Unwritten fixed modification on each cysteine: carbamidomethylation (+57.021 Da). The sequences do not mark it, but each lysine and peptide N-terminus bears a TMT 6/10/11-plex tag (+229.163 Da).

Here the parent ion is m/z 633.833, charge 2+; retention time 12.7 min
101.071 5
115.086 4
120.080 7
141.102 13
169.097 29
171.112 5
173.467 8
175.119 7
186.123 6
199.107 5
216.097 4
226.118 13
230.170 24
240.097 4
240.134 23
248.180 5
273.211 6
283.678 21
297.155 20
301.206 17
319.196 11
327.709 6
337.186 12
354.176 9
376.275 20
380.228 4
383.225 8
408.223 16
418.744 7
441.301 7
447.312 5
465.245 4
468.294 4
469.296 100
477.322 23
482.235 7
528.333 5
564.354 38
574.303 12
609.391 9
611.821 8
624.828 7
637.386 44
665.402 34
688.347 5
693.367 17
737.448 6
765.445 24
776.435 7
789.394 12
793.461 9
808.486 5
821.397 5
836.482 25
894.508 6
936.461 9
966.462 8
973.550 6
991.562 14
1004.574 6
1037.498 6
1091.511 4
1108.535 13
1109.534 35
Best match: ATGDNTFVGR, moderate, 80%
Fragment annotation: 120.08 [immonium F], 175.12 [y(1)], 230.17 [whole tag], 273.21 [a(1)], 301.21 [b(1)], 574.30 [b(4)], 624.83 [prec-H2O++], 688.35 [b(5)], 693.37 [y(6)], 789.39 [b(6)], 936.46 [b(7)], 966.46 [y(9)]

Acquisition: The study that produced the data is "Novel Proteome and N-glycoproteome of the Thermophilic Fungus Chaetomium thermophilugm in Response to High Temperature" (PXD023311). organism=Thermochaetoides thermophila. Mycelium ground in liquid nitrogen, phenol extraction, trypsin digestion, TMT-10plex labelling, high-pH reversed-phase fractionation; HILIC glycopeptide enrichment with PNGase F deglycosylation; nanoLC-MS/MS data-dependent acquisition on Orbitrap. Sample details: strain: CGMCC 3.17990; material: mycelium; medium: CCM medium; time: 3 days growth; temperature: 30, 50 and 55 °C mixed in one TMT set; fraction: 17. Protease: trypsin. The fragmentation method was HCD, and the measurements were made on Q Exactive Plus.